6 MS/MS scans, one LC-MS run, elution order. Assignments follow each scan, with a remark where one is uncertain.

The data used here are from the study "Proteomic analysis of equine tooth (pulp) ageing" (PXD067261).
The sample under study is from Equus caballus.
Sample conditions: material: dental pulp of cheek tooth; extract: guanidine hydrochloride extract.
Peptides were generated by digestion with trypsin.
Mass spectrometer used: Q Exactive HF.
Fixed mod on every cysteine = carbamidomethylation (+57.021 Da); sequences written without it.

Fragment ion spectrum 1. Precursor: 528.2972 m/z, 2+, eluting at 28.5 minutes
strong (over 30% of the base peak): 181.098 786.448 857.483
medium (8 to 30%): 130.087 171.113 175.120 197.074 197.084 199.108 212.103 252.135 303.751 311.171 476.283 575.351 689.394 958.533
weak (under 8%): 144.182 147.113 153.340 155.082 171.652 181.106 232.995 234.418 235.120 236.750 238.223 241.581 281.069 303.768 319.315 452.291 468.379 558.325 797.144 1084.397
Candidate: PTAPNVTVTR - confident
What each peak is: 171.11 -> a2, 175.12 -> y1, 181.10 -> b2-H2O, 199.11 -> b2, 212.10 -> internal PN, 252.14 -> b3-H2O, 311.17 -> internal PNV, 476.28 -> y4, 558.33 -> y5-NH3, 575.35 -> y5, 689.39 -> y6, 786.45 -> y7, 857.48 -> y8, 958.53 -> y9

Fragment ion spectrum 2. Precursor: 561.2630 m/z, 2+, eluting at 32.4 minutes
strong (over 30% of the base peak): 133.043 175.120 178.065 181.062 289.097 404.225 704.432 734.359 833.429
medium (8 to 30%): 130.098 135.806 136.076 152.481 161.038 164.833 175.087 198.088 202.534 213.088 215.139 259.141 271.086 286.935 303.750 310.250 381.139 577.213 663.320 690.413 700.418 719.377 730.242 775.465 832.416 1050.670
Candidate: CQVAGW(+15.99)GATR - likely
What each peak is: 133.04 -> a1, 175.12 -> y1, 259.14 -> y2-NH3, 271.09 -> b2-H2O, 289.10 -> b2, 404.23 -> y4, 663.32 -> y6, 734.36 -> y7, 833.43 -> y8

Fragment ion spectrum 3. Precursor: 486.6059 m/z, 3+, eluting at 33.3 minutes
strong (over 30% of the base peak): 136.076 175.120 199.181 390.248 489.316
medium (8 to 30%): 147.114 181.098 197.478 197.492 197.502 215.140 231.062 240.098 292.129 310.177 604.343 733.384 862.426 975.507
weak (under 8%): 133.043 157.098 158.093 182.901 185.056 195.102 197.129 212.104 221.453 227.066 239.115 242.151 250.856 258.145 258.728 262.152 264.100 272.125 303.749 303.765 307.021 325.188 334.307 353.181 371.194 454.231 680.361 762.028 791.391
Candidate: LIQQIEEN(+0.98)VKSR - confident
What each peak is: 158.09 -> y1-NH3, 175.12 -> y1, 199.18 -> a2, 262.15 -> y2, 353.18 -> internal QIE-H2O, 371.19 -> internal QIE, 390.25 -> y3, 489.32 -> y4, 604.34 -> y5, 733.38 -> y6, 862.43 -> y7, 975.51 -> y8

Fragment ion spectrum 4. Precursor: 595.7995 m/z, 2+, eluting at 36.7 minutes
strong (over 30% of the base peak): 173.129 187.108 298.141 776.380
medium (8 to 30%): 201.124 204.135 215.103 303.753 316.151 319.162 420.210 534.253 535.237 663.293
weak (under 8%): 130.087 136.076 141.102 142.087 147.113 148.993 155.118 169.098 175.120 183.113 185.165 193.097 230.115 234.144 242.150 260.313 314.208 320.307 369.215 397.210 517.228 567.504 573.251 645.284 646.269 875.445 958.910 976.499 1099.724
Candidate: DVTVLQN(+0.98)TDGK - probable; else DVTVLQ(+0.98)NTDGK - unlikely
What each peak is, taking the likeliest candidate: 130.09 -> y1-NH3, 147.11 -> y1, 173.13 -> internal VT-CO, 183.11 -> internal VT-H2O, 187.11 -> a2, 201.12 -> internal VT, 204.14 -> y2, 215.10 -> b2, 242.15 -> internal LQ, 298.14 -> b3-H2O, 314.21 -> internal TVL, 316.15 -> b3, 319.16 -> y3, 397.21 -> b4-H2O, 420.21 -> y4, 517.23 -> y5-H2O, 535.24 -> y5, 645.28 -> y6-H2O, 646.27 -> y6-NH3, 663.29 -> y6, 776.38 -> y7, 875.45 -> y8, 976.50 -> y9

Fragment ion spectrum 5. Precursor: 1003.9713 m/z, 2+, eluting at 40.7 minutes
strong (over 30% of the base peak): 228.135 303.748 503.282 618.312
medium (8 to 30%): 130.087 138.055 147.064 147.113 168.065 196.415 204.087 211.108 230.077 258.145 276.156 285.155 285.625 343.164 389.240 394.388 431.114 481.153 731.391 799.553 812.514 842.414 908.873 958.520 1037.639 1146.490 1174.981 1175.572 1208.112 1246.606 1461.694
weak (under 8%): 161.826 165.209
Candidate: VQGCTSQAGCNLLN(+0.98)NIEK - probable; else VQGCTSQAGCNLLNN(+0.98)IEK - unlikely
What each peak is, taking the likeliest candidate: 130.09 -> y1-NH3, 147.11 -> y1, 211.11 -> b2-NH3, 228.14 -> b2, 230.08 -> internal N(+0.98)N, 258.15 -> y2-H2O, 276.16 -> y2, 285.16 -> b3, 343.16 -> internal LN(+0.98)N, 389.24 -> y3, 503.28 -> y4, 618.31 -> y5, 731.39 -> y6, 958.52 -> y8, 1175.57 -> y10, 1246.61 -> y11, 1461.69 -> y13

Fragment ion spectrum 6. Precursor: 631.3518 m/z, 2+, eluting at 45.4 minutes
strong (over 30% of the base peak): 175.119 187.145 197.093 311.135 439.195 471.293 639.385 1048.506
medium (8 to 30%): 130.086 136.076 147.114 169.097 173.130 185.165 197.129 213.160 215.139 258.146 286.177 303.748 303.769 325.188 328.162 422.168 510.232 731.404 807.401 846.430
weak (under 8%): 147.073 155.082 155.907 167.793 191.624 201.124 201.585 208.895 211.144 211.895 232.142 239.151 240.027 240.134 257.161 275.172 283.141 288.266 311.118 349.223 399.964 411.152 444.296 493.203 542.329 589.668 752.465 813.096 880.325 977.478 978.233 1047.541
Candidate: VN(-17.03)NQALPAPVQK - possible; else VNNQ(-17.03)ALPAPVQK - unlikely
What each peak is, taking the likeliest candidate: 130.09 -> y1-NH3, 147.11 -> y1, 169.10 -> a2, 197.09 -> b2, 197.13 -> internal PV, 211.14 -> internal LP, 257.16 -> y2-H2O, 258.15 -> y2-NH3, 275.17 -> y2, 283.14 -> a3, 311.14 -> b3, 325.19 -> internal PVQ, 422.17 -> b4-NH3, 439.20 -> b4, 471.29 -> y4, 493.20 -> b5-NH3, 510.23 -> b5, 542.33 -> y5, 639.39 -> y6, 752.47 -> y7